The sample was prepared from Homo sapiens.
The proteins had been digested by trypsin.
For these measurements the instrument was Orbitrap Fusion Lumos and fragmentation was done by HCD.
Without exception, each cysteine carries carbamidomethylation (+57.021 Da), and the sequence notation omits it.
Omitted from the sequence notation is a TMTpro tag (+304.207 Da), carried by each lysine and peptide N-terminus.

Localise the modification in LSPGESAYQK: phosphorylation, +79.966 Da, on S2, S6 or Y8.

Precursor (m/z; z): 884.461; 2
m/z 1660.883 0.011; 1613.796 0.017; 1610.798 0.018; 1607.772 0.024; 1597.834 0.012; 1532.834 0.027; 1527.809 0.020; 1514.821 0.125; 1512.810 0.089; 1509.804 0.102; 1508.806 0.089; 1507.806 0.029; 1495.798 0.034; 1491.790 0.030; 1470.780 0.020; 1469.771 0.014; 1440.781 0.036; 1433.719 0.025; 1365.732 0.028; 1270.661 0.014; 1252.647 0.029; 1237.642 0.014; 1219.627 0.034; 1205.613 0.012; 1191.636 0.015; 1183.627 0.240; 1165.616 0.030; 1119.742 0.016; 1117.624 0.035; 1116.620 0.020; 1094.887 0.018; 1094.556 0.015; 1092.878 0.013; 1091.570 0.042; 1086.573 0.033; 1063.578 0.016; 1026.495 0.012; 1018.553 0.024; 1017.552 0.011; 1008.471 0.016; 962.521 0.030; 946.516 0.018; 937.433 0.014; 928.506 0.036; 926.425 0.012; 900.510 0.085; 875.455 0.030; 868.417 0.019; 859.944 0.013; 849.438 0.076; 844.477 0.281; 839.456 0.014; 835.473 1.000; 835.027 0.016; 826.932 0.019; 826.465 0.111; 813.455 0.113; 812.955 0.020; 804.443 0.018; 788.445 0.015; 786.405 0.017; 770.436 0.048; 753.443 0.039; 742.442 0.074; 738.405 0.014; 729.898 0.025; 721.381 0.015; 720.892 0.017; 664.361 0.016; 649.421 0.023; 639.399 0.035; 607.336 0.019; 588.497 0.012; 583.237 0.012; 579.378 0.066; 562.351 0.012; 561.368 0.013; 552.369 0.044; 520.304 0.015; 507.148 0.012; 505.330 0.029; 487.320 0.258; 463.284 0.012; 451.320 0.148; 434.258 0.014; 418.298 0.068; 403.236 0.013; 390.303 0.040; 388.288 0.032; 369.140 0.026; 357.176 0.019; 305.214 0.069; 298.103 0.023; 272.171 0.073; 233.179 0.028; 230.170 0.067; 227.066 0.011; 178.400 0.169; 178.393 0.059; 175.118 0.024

The assignment to S2 agrees with y5 at 900.510, y7 at 1086.573 and y8 at 1183.627, while the assignment to S6 does not. Judged by y3 at 742.442, y5 at 900.510 and y8 at 1183.627, the fit is to S2 and not to Y8. The site of modification is S2; the peptide is LS(+79.97)PGESAYQK.

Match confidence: very high, 99%
Matched peaks: 305.214 = cleaved tag, 390.303 = a1, 418.298 = b1, 451.320 = y1, 487.320 = b2-H3PO4, 561.368 = y2-H2O, 562.351 = y2-NH3, 579.378 = y2, 742.442 = y3, 770.436 = b5-H3PO4, 835.473 = p-H3PO4^2, 868.417 = b5, 875.455 = p-H2O^2, 900.510 = y5, 928.506 = b7-H3PO4, 937.433 = b6-H2O, 1008.471 = b7-H2O, 1086.573 = y7, 1091.570 = b8-H3PO4, 1165.616 = y8-H2O, 1183.627 = y8, 1219.627 = b9-H3PO4, 1252.647 = y9-H3PO4